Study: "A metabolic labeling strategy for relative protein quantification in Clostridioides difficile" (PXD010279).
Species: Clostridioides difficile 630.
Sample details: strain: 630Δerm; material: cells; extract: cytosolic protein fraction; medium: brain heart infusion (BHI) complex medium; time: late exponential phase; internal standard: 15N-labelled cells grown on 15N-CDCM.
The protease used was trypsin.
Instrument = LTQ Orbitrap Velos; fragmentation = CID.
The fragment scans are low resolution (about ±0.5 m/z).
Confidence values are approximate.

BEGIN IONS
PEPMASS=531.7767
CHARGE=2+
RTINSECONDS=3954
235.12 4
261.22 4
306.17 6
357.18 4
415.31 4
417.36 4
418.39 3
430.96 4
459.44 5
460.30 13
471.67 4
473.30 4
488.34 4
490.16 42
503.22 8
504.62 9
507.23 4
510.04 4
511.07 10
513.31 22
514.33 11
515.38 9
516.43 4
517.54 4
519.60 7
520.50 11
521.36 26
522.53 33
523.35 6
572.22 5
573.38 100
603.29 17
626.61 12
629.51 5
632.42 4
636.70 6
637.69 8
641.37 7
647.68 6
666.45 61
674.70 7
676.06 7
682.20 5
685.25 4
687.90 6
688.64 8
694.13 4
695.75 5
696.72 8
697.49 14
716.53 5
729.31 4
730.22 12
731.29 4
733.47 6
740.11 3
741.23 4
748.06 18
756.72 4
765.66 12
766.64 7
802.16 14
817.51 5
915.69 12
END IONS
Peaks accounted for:
| m/z | ion |
|---|---|
| 261.22 | y2 |
| 490.16 | y4 |
| 603.29 | y5 |
| 716.53 | y6 |
| 460.30 | b4 |
| 573.38 | b5 |
| 688.64 | b6 |
| 915.69 | b8 |
| 357.18 | y3-H2O |
| 473.30 | y4-NH3 |
| 522.53 | parent-H2O²⁺ |
Best hit: AFQIIDNIE - 99%
Modifications: none; Molecular formula: C48H75N11O16; Theoretical neutral mass: 1061.5393 Da; Matched intensity: 35%; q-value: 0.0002; Protein match: Pyridoxal phosphate-dependent transferase (CD630_25020, Q182I8); Precursor neutral mass: 1061.539 Da; Order not fixed by the main ion series: A1-Q3